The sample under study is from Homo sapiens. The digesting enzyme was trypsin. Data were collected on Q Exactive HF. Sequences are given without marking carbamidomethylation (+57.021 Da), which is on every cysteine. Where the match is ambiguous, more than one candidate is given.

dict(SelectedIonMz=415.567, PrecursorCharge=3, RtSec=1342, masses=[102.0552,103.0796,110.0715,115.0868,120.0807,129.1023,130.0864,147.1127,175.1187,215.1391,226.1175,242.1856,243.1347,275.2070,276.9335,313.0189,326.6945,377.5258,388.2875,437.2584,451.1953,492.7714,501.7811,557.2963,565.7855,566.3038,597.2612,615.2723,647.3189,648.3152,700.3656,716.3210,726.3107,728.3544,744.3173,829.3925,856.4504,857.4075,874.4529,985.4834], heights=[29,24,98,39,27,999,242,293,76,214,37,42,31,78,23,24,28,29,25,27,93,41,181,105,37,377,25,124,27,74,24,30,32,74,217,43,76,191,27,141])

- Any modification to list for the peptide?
  No, nothing to report.

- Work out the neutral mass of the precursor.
  First m/z − 1.00728, then × 3: 1243.679 Da.

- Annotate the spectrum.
  y(1) 147.1127, y(2) 275.2070, y(3) 388.2875, y(7) 2+ 437.2584, y(8) 2+ 501.7811, y(9) 2+ 566.3038, b(2) 243.1347, b(6) 728.3544, b(7) 857.4075, y(1)-H2O 129.1023, y(1)-NH3 130.0864, y(8)-H2O 2+ 492.7714, y(9)-H2O 2+ 557.2963, a(2) 215.1391, a(6) 700.3656, internal LK 242.1856, imm(E) 102.0552

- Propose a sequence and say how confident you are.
  LEEREAELKK
Certainty: 99%

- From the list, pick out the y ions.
  y1, y2, y3, y7, y8 and y9.

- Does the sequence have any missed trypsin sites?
  Cleavage did not occur after R4 and K9; the total is 2.

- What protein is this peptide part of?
  C-Jun-amino-terminal kinase-interacting protein 4 (SPAG9, O60271), residues 145 to 154.